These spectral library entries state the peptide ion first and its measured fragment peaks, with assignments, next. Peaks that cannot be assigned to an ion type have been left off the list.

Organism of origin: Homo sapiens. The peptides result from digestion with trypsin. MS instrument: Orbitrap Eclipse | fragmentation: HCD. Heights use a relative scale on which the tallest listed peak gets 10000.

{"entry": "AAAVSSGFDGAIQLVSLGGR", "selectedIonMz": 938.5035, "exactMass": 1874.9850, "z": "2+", "x": [120.080, 143.081, 169.096, 175.119, 187.108, 214.118, 232.142, 242.148, 258.146, 272.131, 285.192, 289.162, 313.187, 400.217, 402.245, 489.279, 526.257, 588.346, 691.332, 701.428, 806.380, 812.465, 829.486, 934.415, 942.571, 1013.596, 1047.513, 1070.628, 1175.585, 1185.652, 1288.628, 1332.724, 1389.743, 1458.760, 1476.772, 1546.789, 1563.799], "h": [515, 2700, 1508, 736, 598, 7300, 398, 751, 530, 591, 2825, 2678, 1860, 1063, 1172, 8389, 484, 2678, 545, 2778, 381, 504, 5146, 848, 3799, 1404, 594, 8076, 485, 6128, 576, 3235, 6094, 448, 5386, 571, 10000], "annotation": ["immonium F", "b2", "int. VS-H2O", "y1", "int. VS", "b3", "y2", "int. IQ", "int. AVS", "y3-NH3", "a4", "y3", "b4", "b5", "y4", "y5", "b7-H2O", "y6", "b8", "y7", "b9", "y8-NH3", "y8", "b11", "y9", "y10", "b12", "y11", "b13", "y12", "b14", "y13", "y14", "y15-H2O", "y15", "y16-NH3", "y16"]}
ID confidence: 0.99

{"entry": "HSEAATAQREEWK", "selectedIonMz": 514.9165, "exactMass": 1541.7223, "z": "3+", "x": [129.102, 130.086, 147.112, 159.091, 225.099, 288.122, 316.165, 333.194, 425.176, 464.746, 496.225, 508.917, 541.259, 595.310, 596.781, 597.276, 605.784, 659.836, 698.827, 703.349, 857.428, 1047.527, 1118.566], "h": [10000, 2530, 3584, 3118, 2810, 923, 835, 2766, 1134, 830, 1343, 4216, 722, 1070, 1533, 1500, 4963, 848, 1051, 3650, 872, 1243, 735], "annotation": ["y1-H2O", "y1-NH3", "y1", "immonium W", "b2", "int. SEA", "y2-NH3", "y2", "b4", "y7-H2O 2+", "b5", "p-H2O 3+", "b10 2+", "y10 2+", "b11-H2O 2+", "b6", "b11 2+", "y11 2+", "b12 2+", "y12 2+", "y6-H2O", "y8", "y9"]}
ID confidence: 0.99

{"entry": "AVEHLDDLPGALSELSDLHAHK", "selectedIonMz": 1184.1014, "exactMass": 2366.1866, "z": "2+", "x": [209.103, 223.155, 226.120, 239.114, 249.098, 251.149, 266.162, 267.108, 284.172, 355.210, 409.219, 437.215, 481.203, 492.269, 522.303, 550.300, 605.348, 665.326, 720.369, 762.348, 780.353, 807.416, 865.435, 893.433, 920.485, 1034.533, 1118.539, 1136.565, 1175.075, 1175.599, 1231.609, 1249.648, 1377.694, 1456.736, 1457.710, 1474.755, 1587.842, 1702.873, 1817.880], "h": [1410, 627, 974, 636, 1407, 1698, 1109, 2492, 2087, 1107, 2289, 4111, 1875, 1568, 1807, 2413, 2324, 2126, 690, 747, 6969, 869, 1532, 5782, 852, 1023, 1057, 1139, 1554, 1831, 934, 1001, 1197, 1356, 711, 10000, 2078, 1258, 1339], "annotation": ["int. HA", "int. HL-CO", "int. PGA", "int. EH-CO", "int. EH-H2O", "int. HL", "y2-H2O", "int. EH", "y2", "y3", "a4", "b4", "int. HLDD", "y4", "a5", "b5", "y5", "b6", "y6", "b7-H2O", "b7", "y7", "a8", "b8", "y8", "y19 2+", "b11", "y10", "p-H2O 2+", "p-NH3 2+", "b12", "y11", "y13", "y14-H2O", "y14-NH3", "y14", "y15", "y16", "y17"]}
ID confidence: 0.99

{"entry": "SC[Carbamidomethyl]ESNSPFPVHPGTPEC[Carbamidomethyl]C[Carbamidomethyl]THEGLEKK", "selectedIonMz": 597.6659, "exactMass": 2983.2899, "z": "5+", "x": [120.080, 129.101, 130.085, 147.112, 217.134, 220.075, 235.120, 245.128, 248.070, 275.208, 334.187, 377.113, 446.142, 464.146, 560.179, 574.348, 578.189, 627.286, 647.213, 648.201, 665.225, 692.661, 703.387, 741.680, 742.017, 744.332, 774.032, 823.377, 862.898, 871.892, 940.430, 1038.479], "h": [2694, 3188, 1253, 1506, 5003, 1129, 1171, 2835, 3696, 1938, 4441, 2970, 1326, 1639, 1546, 1111, 1771, 2413, 2532, 1600, 2752, 10000, 1182, 2949, 4480, 2942, 4480, 1605, 1175, 9297, 1385, 2800], "annotation": ["immonium F", "y1-H2O", "y1-NH3", "y1", "int. PF-CO", "a2", "int. HP", "int. PF", "b2", "y2", "int. PVH", "b3", "b4-H2O", "b4", "b5-H2O", "y5", "b5", "y16 3+", "b6-H2O", "b6-NH3", "b6", "y18 3+", "y6", "y19 3+", "y19 3+ M+1", "y12 2+", "y20 3+", "y14 2+", "y15-H2O 2+", "y15 2+", "y16 2+", "y18 2+"]}
ID confidence: 0.99

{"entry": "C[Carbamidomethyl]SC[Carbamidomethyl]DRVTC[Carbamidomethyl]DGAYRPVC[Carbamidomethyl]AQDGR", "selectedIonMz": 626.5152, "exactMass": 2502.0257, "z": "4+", "x": [133.043, 136.076, 158.092, 175.119, 220.075, 232.141, 248.071, 276.065, 340.121, 347.169, 389.655, 431.664, 440.181, 475.228, 542.240, 546.265, 577.706, 611.295, 622.015, 622.264, 622.516, 646.815, 660.982, 662.210, 675.326, 679.231, 699.325, 706.295, 732.840, 752.665, 761.280, 778.304, 781.673, 787.349, 804.345, 812.855, 861.342, 862.330, 863.372, 879.346, 902.415], "h": [5046, 2117, 766, 789, 3277, 9529, 2257, 799, 659, 778, 728, 811, 1032, 703, 696, 1124, 685, 3231, 3105, 3837, 3975, 1421, 1348, 1473, 10000, 1172, 2211, 1260, 6209, 9552, 1076, 813, 7794, 785, 687, 4968, 673, 865, 2911, 989, 3874], "annotation": ["a1", "immonium Y", "y1-NH3", "y1", "a2", "y2", "b2", "int. C[Carbamidomethyl]D", "b5 2+", "y3", "b6 2+", "b7-NH3 2+", "b7 2+", "y4", "y14 3+", "y5", "b9 2+", "y10 2+", "p-H2O 4+", "p-NH3 4+", "p-NH3 4+ M+1", "y11 2+", "y17 3+", "b5-NH3", "y12 2+", "b5", "y18 3+", "y6", "y13 2+", "y19 3+", "b6-NH3", "b6", "y20 3+", "y7-H2O", "y14-NH3 2+", "y14 2+", "b7-H2O", "b7-NH3", "y15 2+", "b7", "y8"]}
ID confidence: 0.99